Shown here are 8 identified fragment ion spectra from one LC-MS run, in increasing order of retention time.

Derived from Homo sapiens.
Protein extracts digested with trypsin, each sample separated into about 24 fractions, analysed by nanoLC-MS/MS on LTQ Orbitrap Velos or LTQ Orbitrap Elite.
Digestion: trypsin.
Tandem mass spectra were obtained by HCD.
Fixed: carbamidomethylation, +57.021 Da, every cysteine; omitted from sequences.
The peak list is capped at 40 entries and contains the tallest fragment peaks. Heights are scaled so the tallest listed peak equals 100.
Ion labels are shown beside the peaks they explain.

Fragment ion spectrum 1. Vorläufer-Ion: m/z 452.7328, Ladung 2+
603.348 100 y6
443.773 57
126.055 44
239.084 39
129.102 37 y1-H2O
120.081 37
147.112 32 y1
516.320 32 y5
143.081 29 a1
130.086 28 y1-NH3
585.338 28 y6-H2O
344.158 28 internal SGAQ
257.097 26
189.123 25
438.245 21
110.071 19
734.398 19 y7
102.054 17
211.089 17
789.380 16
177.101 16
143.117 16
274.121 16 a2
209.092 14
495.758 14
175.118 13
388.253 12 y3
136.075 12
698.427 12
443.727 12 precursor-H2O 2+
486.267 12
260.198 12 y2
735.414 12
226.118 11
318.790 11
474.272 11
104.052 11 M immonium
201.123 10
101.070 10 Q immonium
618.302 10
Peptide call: [+42.0106]-QMSGAQIK
Est. probability: 0.99
Could also be: none in contention

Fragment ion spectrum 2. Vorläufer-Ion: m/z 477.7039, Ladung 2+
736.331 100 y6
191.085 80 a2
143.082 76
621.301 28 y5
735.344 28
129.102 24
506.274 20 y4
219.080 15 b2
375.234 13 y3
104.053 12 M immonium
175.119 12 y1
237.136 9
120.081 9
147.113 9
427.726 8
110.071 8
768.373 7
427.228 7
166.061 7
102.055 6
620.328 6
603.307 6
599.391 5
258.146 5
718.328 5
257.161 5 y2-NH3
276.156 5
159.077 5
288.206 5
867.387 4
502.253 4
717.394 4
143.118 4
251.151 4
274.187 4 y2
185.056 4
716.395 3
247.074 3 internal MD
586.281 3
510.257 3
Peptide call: SMDN[+0.9840]MTVR
Est. probability: 0.99
Could also be: none in contention

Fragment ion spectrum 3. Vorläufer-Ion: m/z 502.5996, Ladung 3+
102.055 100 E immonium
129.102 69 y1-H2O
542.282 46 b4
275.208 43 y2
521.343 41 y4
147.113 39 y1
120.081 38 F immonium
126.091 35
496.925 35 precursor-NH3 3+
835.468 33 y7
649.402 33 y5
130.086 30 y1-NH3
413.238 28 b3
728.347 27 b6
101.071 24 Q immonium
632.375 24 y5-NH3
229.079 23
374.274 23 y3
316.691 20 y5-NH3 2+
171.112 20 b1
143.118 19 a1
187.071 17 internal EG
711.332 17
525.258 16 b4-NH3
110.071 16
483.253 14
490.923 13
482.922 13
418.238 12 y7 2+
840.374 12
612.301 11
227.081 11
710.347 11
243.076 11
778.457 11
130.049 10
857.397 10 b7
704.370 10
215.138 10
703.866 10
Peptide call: [+42.0106]-KLEEEGEQFVKK
Est. probability: 0.99
Could also be: none in contention

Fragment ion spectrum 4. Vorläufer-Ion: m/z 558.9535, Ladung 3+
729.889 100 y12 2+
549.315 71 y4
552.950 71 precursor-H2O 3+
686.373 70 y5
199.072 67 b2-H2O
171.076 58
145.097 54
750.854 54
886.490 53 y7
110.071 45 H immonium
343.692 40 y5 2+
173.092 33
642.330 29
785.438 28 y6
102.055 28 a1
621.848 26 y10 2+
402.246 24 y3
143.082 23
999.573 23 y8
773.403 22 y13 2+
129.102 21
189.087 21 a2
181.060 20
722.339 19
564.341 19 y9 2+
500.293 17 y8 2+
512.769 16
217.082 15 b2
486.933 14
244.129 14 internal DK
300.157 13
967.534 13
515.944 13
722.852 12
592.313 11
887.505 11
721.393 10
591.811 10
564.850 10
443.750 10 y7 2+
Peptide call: [+42.0106]-SSSEDKITVHFINR
Est. probability: 0.99
Could also be: none in contention

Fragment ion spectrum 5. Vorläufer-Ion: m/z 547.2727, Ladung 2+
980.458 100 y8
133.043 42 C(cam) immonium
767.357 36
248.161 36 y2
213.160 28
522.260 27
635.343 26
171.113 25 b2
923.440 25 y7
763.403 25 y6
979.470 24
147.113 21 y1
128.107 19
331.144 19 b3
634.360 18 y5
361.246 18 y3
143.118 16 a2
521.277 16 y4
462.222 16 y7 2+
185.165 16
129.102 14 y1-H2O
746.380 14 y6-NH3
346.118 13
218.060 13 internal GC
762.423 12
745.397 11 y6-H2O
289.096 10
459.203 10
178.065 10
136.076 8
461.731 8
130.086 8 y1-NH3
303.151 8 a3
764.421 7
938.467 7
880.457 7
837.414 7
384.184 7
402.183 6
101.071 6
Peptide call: LGCQ[+0.9840]ICLTK
Est. probability: 0.99
Could also be: none in contention

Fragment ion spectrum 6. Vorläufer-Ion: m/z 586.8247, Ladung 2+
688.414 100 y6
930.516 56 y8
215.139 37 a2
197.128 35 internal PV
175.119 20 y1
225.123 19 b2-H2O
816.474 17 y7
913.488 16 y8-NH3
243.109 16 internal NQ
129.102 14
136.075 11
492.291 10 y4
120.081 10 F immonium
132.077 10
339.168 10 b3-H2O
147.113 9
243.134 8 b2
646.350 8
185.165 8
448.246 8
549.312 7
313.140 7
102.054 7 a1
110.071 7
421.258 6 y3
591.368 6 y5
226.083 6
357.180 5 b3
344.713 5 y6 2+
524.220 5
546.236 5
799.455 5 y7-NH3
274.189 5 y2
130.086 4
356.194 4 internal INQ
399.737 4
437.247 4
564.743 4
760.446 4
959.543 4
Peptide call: [+42.0106]-SINQPVAFVR
Est. probability: 0.99
Could also be: none in contention

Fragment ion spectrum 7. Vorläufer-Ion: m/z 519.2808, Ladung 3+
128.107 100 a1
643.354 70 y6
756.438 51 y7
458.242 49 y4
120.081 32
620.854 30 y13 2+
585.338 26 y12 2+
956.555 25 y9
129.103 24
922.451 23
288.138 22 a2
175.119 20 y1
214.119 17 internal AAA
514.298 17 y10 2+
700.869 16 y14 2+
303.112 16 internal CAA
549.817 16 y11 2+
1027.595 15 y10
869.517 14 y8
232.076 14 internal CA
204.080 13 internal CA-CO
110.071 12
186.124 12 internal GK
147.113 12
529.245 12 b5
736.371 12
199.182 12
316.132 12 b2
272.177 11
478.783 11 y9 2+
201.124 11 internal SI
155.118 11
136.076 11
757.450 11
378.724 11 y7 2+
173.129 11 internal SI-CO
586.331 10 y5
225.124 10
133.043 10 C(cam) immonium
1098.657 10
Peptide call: [+42.0106]-LCAAAASILGKPADR
Est. probability: 0.99
Could also be: none in contention

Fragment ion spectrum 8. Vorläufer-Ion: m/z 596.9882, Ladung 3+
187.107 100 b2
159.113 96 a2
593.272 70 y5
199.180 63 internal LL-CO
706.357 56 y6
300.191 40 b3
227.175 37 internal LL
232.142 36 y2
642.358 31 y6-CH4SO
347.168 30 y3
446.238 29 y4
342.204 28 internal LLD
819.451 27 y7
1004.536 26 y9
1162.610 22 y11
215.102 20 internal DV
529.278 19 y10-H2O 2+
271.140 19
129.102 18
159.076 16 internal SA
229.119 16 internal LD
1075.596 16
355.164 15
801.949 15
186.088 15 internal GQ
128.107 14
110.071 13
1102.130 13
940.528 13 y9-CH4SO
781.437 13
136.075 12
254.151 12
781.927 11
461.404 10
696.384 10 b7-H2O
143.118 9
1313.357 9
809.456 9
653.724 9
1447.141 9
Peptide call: SVLLDVSAGQLLM[+15.9949]VDGR
Est. probability: 0.99
Could also be: none in contention